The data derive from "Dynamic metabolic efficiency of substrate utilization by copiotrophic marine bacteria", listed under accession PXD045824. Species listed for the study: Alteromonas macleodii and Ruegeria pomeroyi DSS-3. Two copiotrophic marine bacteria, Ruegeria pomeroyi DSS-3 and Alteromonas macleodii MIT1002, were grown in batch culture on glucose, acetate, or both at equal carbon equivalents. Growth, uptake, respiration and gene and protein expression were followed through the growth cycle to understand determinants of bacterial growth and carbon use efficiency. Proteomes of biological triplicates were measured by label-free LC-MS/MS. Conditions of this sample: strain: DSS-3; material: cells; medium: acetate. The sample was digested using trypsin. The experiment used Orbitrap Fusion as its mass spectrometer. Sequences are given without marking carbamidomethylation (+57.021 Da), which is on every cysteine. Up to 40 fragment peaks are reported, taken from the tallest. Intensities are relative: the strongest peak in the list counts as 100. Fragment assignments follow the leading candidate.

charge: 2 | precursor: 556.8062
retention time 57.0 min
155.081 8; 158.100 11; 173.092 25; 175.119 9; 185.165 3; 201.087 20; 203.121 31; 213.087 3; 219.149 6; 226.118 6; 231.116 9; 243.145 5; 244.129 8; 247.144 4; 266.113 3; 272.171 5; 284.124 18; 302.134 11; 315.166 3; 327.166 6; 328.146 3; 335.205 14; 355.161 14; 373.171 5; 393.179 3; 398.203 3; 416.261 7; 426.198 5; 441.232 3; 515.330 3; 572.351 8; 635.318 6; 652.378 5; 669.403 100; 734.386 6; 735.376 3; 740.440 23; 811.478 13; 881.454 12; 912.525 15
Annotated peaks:
175.119: y(1)+
416.261: y(4)+
515.330: y(5)+
572.351: y(6)+
669.403: y(7)+
335.205: y(7)++
740.440: y(8)+
811.478: y(9)+
912.525: y(10)+
201.087: b(2)+
302.134: b(3)+
373.171: b(4)+
652.378: y(7)-NH3+
284.124: b(3)-H2O+
355.161: b(4)-H2O+
426.198: b(5)-H2O+
173.092: a(2)+
155.081: int PG
226.118: int APG
244.129: int TAA
Possible identities:
- AETAAPGVGALR: 99%
Monoisotopic mass: 1111.5986 Da | Explained intensity: 71% | Bonds covered: 8 of 11 | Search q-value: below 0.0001 | Order not shown by the fragments: A1-E2, G9-L11
Likely also present: MVFVNKMDK (2+), giving b(2)+ 231.116, y(3)+ 393.179, y(5)+ 635.318, y(6)+ 734.386, y(7)+ 881.454